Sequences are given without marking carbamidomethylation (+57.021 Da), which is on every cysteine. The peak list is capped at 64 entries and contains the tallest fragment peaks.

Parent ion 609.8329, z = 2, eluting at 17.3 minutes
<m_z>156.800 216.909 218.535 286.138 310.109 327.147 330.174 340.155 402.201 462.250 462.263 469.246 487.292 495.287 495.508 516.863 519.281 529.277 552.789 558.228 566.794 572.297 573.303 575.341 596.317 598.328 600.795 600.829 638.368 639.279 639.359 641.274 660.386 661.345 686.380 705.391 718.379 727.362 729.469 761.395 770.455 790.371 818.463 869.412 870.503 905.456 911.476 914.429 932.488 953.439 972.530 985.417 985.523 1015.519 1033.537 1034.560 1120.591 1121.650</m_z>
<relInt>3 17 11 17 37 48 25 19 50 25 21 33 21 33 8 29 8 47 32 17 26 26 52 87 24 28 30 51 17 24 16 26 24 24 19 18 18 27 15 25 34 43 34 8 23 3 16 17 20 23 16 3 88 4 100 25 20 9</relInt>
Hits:
* GKTDIELLDSK [very high]
Modified residues: none
Error: +0.7 ppm
Cleavages seen: 7 of 10
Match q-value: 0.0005
Order not shown by the fragments: G1-K2, I5-E6, S10-K11
What each peak is:
  462.25 y4
  575.34 y5
  932.49 y8
  1033.54 y9
  402.20 b4
  870.50 b8
  985.52 b9
  686.38 y6-H2O
  1015.52 y9-H2O
  600.83 parent-H2O++

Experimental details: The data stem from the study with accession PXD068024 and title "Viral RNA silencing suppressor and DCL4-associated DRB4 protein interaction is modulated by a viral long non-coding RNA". The sample was taken from Nicotiana benthamiana. Experimental condition: material: leaf; treatment: TurboID-EYFP-p14 (bait); extract: streptavidin enrichment of biotinylated proteins; dose: 200 µM biotin; time: 40 h post-infiltration plus 6 h biotin; method: timsTOF Pro 2, DDA. The peptides come from proteins digested with trypsin.